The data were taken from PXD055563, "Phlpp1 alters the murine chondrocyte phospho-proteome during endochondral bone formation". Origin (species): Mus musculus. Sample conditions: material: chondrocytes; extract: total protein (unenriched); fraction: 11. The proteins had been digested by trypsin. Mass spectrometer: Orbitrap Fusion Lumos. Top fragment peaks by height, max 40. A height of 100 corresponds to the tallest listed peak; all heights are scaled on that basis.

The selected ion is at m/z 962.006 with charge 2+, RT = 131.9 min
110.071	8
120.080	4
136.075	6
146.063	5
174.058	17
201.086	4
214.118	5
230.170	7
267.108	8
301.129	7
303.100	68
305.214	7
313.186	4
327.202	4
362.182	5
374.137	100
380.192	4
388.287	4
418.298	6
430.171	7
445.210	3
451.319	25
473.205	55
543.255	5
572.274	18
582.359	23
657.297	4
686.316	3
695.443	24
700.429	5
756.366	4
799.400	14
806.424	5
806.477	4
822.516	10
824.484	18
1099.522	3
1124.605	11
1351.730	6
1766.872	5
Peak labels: 451.319 y(1) +K(tmtpro), 582.359 y(2) +M, 695.443 y(3) +L, 824.484 y(4) +E, 1124.605 y(6) +YH, 1351.730 y(8) +NL, 174.058 b(1) +(ac)-M, 303.100 b(2) +E, 374.137 b(3) +A, 473.205 b(4) +V, 572.274 b(5) +V, 686.316 b(6) +N, 799.400 b(7) +L, 1099.522 b(9) +YH, 806.477 y(4)-H2O, 146.063 a(1), 445.210 a(4), 201.086 internal EA, 214.118 internal VN, 267.108 internal HE, 301.129 internal YH, 313.186 internal VVN, 327.202 internal VNL, 362.182 internal HEL-H2O, 380.192 internal HEL, 430.171 internal YHE, 543.255 internal LYHE, 110.071 imm(H), 136.075 imm(Y), 305.214 whole tag
Proposed sequence: (ac)-MEAVVNLYHELMK(tmtpro)
P(correct): 0.99
Modified residues: acetylation on the N-terminus and a TMTpro tag on K13
Formula: C80[13C]7H140N18[15N]2O24S2
Theoretical neutral mass: 1921.9966 Da
Matched intensity: 90%
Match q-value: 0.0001
Taxon: Mus musculus
Order not fixed by the main ion series: Y8-H9